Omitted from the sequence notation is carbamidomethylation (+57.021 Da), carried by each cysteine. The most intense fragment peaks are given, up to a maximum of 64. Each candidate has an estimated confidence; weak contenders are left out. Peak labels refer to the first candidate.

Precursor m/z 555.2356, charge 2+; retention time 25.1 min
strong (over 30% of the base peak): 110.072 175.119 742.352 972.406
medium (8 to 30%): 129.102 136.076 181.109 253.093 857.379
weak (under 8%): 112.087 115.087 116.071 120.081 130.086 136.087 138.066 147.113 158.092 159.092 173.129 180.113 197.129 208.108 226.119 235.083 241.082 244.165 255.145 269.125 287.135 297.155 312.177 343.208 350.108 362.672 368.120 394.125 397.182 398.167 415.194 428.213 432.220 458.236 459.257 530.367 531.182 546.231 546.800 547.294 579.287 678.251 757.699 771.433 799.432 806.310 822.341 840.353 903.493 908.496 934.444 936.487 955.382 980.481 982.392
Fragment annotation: imm H = 110.072 | imm R-NH3 = 112.087 | imm F = 120.081 | imm Y = 136.076 | y1-NH3 = 158.092 | y1 = 175.119 | b2-H2O = 235.083 | b2 = 253.093 | y2-NH3 = 287.135 | b3-H2O = 350.108 | y5-H2O²⁺ = 362.672 | b3 = 368.120 | internal-DDY = 394.125 | y3-NH3 = 415.194 | y3 = 432.220 | b4 = 531.182 | p-H2O²⁺ = 546.231 | y4 = 579.287 | b5 = 678.251 | y5 = 742.352 | b6 = 806.310 | y6-NH3 = 840.353 | y6 = 857.379 | y7-NH3 = 955.382 | y7 = 972.406
Assignment: HDDYFQER
How sure: 99%
Calculated mass: 1108.4574 Da
Matched intensity: 72%
Bond coverage: 7 of 7
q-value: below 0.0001
Order taken from the database: none

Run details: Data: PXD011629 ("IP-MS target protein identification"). Monoclonal antibodies were used to immunoprecipitate their target proteins from cell culture extracts, maize or zebrafish tissue lysates. The specific bands, identified by comparison with a negative antibody control on SDS-PAGE and Western blot, were excised and analysed by LC-MS/MS to identify the antigen. Recorded for this sample: material: SDS-PAGE gel band of immunoprecipitate; treatment: immunoprecipitation with monoclonal antibody; extract: antibody pull-down, in-gel digest. Proteolytic enzyme: trypsin. Method used for fragmentation: HCD.